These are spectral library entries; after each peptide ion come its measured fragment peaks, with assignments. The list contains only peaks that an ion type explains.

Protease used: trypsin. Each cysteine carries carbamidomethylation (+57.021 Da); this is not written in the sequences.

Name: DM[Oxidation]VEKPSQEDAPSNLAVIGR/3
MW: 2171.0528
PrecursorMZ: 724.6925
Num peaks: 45
157.098 5 PS-CO internal
175.119 3 y1+
185.092 4 PS internal
199.071 6 b2-CH4SO+
201.123 6 VE-CO internal
229.118 5 VE internal
232.140 12 y2+
240.134 4 EK-H2O internal
258.145 1 EK internal
263.069 36 b2+
281.123 2 PSN-H2O internal
298.138 2 b3-CH4SO+
299.136 10 PSN internal
313.151 2 PSQ internal
345.225 17 y3+
362.138 13 b3+
412.219 5 PSNL internal
442.194 2 PSQE internal
444.293 24 y4+
455.264 2 y9-NH3++
463.187 1 a4+
463.774 15 y9++
491.179 12 b4+
515.331 53 y5+
588.243 2 b10++
619.278 1 b5+
628.257 5 PSQEDA internal
628.413 13 y6+
742.454 22 y7+
777.404 2 y15++
812.471 2 y8-NH3+
829.490 30 y8+
908.532 5 y9-H2O+
909.522 8 y9-NH3+
913.418 11 b8-H2O+
926.542 100 y9+
931.423 6 b8+
980.547 1 y10-NH3+
997.584 13 y10+
1060.471 5 b9+
1112.608 7 y11+
1182.523 3 b11-CH4SO+
1228.514 2 b11-H2O+
1229.505 4 b11-NH3+
1246.515 15 b11+
Confidence in the match: 99%

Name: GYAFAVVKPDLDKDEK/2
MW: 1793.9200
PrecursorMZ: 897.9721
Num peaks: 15
129.103 19 y1-H2O+
193.098 14 a2+
258.146 16 y2-H2O+
276.157 23 y2+
292.132 26 b3+
439.197 16 b4+
482.242 22 a5+
510.237 22 b5+
519.278 21 y4+
609.301 28 b6+
708.380 17 b7+
747.393 22 y6+
959.471 79 y8+
1087.569 80 y9+
1186.634 100 y10+
Confidence in the match: 90%

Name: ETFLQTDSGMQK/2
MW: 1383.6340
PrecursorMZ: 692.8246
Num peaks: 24
101.072 3 Imm-Q
120.081 100 Imm-F
129.103 21 y1-H2O+
130.086 6 y1-NH3+
147.113 12 y1+
203.102 7 a2+
213.087 35 b2-H2O+
231.098 13 b2+
242.151 5 LQ internal
258.145 5 y2-NH3+
275.170 7 y2+
360.155 38 b3-H2O+
378.167 18 b3+
406.215 4 y3+
463.234 4 y4+
473.238 5 b4-H2O+
550.265 22 y5+
665.286 18 y6+
766.343 61 y7+
876.386 12 y8-H2O+
877.373 36 y8-NH3+
894.398 38 y8+
1007.480 27 y9+
1154.547 11 y10+
Confidence in the match: 99%

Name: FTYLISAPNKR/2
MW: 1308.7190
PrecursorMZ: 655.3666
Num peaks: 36
120.081 18 Imm-F
136.076 50 Imm-Y
173.129 6 IS-CO internal
175.119 11 y1+
199.181 4 LI-CO internal
201.124 4 IS internal
221.128 18 a2+
227.176 1 LI internal
231.112 16 b2-H2O+
237.124 6 TY-CO internal
249.123 13 b2+
249.160 12 YL-CO internal
265.118 6 TY internal
277.155 12 YL internal
340.197 2 PNK internal
378.202 10 TYL internal
384.191 2 a3+
393.237 8 y7++
394.176 53 b3-H2O+
412.186 20 b3+
449.777 7 y8++
491.284 1 TYLI internal
497.278 16 y4-NH3+
507.260 4 b4-H2O+
514.309 27 y4+
525.270 16 b4+
531.309 14 y9++
581.830 6 y10++
585.347 21 y5+
638.352 1 b5+
646.361 1 precursor-H2O++
646.858 2 precursor-NH3++
672.378 100 y6+
785.463 69 y7+
898.547 28 y8+
1061.612 15 y9+
Confidence in the match: 99%